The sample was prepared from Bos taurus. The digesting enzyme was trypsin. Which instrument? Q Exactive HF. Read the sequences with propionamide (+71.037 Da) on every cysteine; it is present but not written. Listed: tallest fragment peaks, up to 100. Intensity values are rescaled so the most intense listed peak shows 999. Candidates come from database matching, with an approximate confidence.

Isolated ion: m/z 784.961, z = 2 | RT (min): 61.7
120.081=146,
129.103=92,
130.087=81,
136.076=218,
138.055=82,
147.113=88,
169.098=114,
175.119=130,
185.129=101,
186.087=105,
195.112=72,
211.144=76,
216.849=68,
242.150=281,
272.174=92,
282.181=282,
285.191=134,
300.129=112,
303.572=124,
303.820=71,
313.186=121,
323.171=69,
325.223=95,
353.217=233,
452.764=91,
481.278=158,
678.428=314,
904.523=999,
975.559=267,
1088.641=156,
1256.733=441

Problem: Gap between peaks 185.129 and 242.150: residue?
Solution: For a gap of 57.021, the match is glycine (G), with residue mass 57.021.

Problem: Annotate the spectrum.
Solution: {"904.523": "y8", "1256.733": "y12", "678.428": "y6", "282.181": "PAL internal", "242.150": "b3", "975.559": "y9", "353.217": "APAL internal", "481.278": "b6", "1088.641": "y10", "285.191": "a4", "175.119": "y1", "313.186": "b4", "169.098": "AP internal", "185.129": "b2", "272.174": "y2", "452.764": "y8^2", "211.144": "PL internal", "195.112": "PP internal"}

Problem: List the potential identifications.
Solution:
- LAGAPALAPEPPLVPR - confident

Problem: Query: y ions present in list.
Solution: y1, y2, y6, y8, y9, y10 and y12.

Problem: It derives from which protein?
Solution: WD repeat-containing protein 81 (WDR81, A0A3S5ZPK5), residues 591 to 606.

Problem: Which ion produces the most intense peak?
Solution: That's y8 at m/z 904.523, in other words the last 8 residues (PEPPLVPR), charge 1+.